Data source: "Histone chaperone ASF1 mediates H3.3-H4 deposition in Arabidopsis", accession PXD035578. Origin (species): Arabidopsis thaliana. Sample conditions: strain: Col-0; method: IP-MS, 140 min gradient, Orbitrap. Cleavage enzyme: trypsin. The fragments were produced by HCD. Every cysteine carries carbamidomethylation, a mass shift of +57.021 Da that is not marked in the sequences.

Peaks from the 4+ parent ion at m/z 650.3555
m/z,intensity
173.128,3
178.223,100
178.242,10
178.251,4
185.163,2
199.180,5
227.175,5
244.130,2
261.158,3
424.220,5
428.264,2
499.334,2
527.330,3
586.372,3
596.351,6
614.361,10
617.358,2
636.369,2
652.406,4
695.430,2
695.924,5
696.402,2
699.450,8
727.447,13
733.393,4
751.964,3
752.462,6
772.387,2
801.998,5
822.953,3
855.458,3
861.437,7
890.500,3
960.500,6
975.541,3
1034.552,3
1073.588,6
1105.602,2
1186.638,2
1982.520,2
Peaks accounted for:
261.158  y2
424.220  y3
636.369  y5
975.541  y8
733.393  y13^2
428.264  b4
527.330  b5
614.361  b6
727.447  b7
890.500  b8
1034.552  b10
244.130  y2-17
596.351  b6-18
960.500  b9-17
499.334  a5
699.450  a7
Best match: RLTGVSLYSGVGM[Oxidation]GTKPLELVYNK
Est. probability: 90%
Alternative assignments: n/a
Monoisotopic mass: 2597.3887 Da
Share of listed intensity explained: 28%
Cleavages seen: 11 of 23
Observed mass: 2597.393 Da
Stretches of unproven order: R1-G4, S9-G10, G12-K16, P17-E19, L20-V21, N23-K24